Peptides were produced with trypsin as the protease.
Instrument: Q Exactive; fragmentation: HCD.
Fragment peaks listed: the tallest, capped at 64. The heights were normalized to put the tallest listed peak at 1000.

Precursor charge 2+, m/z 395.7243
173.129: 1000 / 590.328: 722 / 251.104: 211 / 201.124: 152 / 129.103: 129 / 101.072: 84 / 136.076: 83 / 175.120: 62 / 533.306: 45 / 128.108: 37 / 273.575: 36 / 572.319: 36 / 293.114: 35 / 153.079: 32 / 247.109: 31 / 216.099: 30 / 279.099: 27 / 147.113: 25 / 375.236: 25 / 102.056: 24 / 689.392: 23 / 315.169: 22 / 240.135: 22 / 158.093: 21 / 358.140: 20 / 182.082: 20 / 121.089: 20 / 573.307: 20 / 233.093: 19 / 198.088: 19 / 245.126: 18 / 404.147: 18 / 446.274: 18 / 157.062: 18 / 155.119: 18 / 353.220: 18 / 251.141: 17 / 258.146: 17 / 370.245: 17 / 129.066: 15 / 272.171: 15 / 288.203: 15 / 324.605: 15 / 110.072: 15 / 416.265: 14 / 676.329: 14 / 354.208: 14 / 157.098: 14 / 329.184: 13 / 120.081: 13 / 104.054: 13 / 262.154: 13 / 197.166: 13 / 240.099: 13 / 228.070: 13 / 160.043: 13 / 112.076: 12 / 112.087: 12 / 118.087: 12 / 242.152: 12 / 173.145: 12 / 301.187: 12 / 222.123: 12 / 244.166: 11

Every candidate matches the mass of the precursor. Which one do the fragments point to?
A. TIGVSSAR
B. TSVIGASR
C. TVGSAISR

Answer: C
Matched b and y ions: 2 for A, 3 for B and 9 for C.

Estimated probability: 99%
Fragment annotation:
mz,ion
175.120,y_1 +R
262.154,y_2 +S
375.236,y_3 +I
446.274,y_4 +A
533.306,y_5 +S
590.328,y_6 +G
689.392,y_7 +V
201.124,b_2 +TV
258.146,b_3 +G
158.093,y_1-NH3
245.126,y_2-NH3
572.319,y_6-H2O
240.135,b_3-H2O
173.129,a_2
129.103,VG-CO internal
157.098,VG internal
198.088,GSA-H2O internal
216.099,GSA internal
315.169,VGSA internal
329.184,GSAI internal
112.087,imm R-NH3